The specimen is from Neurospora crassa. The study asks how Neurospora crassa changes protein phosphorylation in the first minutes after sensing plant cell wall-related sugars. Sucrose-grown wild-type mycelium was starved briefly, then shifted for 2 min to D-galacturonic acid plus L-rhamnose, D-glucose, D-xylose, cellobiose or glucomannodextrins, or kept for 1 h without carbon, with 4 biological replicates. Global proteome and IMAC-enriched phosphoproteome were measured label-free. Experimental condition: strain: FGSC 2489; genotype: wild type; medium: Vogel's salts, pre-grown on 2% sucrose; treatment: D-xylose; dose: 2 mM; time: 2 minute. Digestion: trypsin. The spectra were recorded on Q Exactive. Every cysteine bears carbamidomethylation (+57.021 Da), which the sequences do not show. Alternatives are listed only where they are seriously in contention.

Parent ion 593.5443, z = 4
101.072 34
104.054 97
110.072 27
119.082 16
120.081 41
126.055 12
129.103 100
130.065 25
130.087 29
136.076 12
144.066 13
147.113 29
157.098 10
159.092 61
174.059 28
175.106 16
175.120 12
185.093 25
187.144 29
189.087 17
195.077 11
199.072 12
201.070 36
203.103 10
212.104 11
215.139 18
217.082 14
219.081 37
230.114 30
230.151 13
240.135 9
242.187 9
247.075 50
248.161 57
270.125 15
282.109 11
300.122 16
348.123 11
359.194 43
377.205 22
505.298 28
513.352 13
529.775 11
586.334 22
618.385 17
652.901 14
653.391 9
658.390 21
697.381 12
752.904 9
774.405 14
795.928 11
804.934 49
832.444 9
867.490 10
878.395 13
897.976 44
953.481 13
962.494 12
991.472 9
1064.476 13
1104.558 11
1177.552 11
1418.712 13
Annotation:
- 147.113: y1 +K
- 248.161: y2 +T
- 377.205: y3 +E
- 505.298: y4 +K
- 618.385: y5 +I
- 804.934: y13++
- 897.976: y14++ +W
- 247.075: b2 +MD
- 348.123: b3 +T
- 129.103: y1-H2O
- 130.087: y1-NH3
- 230.151: y2-H2O
- 359.194: y3-H2O
- 752.904: y12-NH3++
- 795.928: y13-H2O++
- 219.081: a2
- 175.106: int(TT-CO)
- 185.093: int(TT-H2O)
- 189.087: int(DT-CO)
- 199.072: int(DT-H2O)
- 203.103: int(TT)
- 212.104: int(TQ-H2O)
- 217.082: int(DT)
- 230.114: int(TQ)
- 242.187: int(IK)
- 101.072: imm(Q)
- 104.054: imm(M)
- 120.081: imm(F)
- 159.092: imm(W)
Possible sequences:
#1 MDTTQWSQTRFEEIIKETK | 99%
PTMs: none
Mass error: -1.9 ppm
Intensity explained: 64%
Cleavages seen: 9 of 18
From protein: Elongation factor 1-alpha (tef-1, Q01372)
Location: 156-174
Species: Neurospora crassa
Precursor neutral mass: 2370.148 Da
Order taken from the database: M1-D2, T4-Q5, S7-I14